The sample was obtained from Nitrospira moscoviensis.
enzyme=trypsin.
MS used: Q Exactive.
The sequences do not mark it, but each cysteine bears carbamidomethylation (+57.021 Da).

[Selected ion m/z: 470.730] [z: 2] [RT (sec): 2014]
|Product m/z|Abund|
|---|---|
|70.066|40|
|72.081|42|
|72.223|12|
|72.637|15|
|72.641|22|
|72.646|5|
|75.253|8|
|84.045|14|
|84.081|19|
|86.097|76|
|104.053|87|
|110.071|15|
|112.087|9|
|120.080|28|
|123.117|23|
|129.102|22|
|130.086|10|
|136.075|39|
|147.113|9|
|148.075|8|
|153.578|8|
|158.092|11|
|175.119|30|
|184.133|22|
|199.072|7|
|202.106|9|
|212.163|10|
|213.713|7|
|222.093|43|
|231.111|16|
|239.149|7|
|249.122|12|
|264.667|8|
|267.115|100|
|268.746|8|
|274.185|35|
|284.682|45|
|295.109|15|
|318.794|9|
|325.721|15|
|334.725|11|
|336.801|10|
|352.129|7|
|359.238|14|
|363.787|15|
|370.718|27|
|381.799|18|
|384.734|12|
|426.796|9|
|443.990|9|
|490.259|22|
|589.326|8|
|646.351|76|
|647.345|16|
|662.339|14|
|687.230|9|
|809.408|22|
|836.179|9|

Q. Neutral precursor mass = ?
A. From (m/z − 1.00728) × 2 we get 939.445 Da.

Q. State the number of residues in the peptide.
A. Its length is 8 residues.

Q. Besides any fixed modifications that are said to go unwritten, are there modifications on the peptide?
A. None.

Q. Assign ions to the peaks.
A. 175.12 = y1 +R | 274.19 = y2 +V | 490.26 = y4 +SE | 589.33 = y5 +V | 646.35 = y6 +G | 809.41 = y7 +Y | 295.11 = b2 +MY | 352.13 = b3 +G | 158.09 = y1-NH3 | 267.12 = a2 | 72.08 = imm. V | 84.05 = imm. E-H2O | 104.05 = imm. M | 112.09 = imm. R-NH3 | 136.08 = imm. Y

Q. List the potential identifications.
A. MYGVSEVR (almost certain, 99%)